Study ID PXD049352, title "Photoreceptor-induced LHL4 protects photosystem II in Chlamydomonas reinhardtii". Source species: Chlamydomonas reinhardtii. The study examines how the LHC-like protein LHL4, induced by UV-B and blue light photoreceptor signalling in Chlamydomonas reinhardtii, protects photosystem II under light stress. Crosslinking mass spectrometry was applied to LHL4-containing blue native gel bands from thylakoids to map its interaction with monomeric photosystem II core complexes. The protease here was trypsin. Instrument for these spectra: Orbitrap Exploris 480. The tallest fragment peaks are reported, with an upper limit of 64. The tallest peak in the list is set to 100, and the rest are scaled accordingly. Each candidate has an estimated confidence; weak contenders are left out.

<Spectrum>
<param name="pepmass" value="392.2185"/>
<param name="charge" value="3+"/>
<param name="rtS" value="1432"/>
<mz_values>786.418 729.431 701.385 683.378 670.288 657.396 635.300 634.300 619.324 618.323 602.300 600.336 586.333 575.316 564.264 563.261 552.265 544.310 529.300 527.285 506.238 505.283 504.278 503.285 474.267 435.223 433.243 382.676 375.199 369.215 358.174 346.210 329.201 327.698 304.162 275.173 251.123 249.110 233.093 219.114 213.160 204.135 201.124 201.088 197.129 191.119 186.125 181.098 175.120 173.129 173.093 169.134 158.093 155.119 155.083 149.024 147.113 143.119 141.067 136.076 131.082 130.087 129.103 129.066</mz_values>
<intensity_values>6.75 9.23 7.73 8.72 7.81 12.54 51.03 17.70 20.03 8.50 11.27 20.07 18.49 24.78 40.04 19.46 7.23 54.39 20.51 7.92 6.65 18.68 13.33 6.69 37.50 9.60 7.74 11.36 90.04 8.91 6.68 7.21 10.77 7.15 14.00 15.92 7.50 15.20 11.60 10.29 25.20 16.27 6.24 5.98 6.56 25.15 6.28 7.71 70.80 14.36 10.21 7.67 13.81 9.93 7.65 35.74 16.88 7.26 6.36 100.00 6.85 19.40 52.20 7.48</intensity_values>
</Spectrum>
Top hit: KLESAATVAER - 99%
Chemical formula: C49H87N15O18
Error: -1.4 ppm
Explained intensity: 27%
Taxon: Chlamydomonas reinhardtii
Observed mass: 1173.634 Da
Order not shown by the fragments: K1-A5
Matched peaks: y1-NH3 (158.09), y1 (175.12), y2 (304.16), y3-NH3 (358.17), y3 (375.20), y4 (474.27), b5 (529.30), y5 (575.32), b6 (600.34), b7-H2O (683.38), b7 (701.39), y8-H2O (786.42)